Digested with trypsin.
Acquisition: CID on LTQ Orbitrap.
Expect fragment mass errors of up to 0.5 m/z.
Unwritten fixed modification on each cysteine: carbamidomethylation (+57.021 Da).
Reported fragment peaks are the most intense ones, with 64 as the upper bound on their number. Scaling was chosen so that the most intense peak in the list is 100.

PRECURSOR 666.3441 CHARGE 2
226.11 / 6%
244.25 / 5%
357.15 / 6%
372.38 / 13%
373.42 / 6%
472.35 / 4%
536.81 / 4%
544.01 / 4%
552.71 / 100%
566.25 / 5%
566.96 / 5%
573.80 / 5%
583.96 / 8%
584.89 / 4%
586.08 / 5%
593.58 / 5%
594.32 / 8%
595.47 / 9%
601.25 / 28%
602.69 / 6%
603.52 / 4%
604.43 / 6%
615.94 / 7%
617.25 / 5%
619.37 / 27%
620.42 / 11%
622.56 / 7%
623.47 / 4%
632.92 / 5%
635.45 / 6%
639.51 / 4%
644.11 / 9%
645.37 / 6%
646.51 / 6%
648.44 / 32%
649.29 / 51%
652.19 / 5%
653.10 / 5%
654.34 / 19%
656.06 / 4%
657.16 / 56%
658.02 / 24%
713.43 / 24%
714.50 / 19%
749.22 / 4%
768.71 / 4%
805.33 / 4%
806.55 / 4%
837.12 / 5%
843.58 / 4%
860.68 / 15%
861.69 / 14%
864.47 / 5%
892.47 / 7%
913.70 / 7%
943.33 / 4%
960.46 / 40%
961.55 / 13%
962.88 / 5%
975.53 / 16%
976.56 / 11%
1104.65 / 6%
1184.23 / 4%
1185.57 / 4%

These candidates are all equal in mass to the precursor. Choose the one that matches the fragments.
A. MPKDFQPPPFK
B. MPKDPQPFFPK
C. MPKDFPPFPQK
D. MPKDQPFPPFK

Answer: C
For the b and y ions, the match counts are 11 for A, 10 for B, 13 for C and 9 for D.

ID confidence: 99%
Fragment annotation: 372.38 = y3 | 472.35 = b4 | 552.71 = y9++ | 601.25 = b5-H2O or y10++ | 619.37 = b5 | 620.42 = b5 iso1 | 657.16 = prec-H2O++ | 713.43 = y6 | 860.68 = y7 | 960.46 = b8 | 961.55 = b8 iso1 | 975.53 = y8 | 976.56 = y8 iso1 | 1185.57 = b10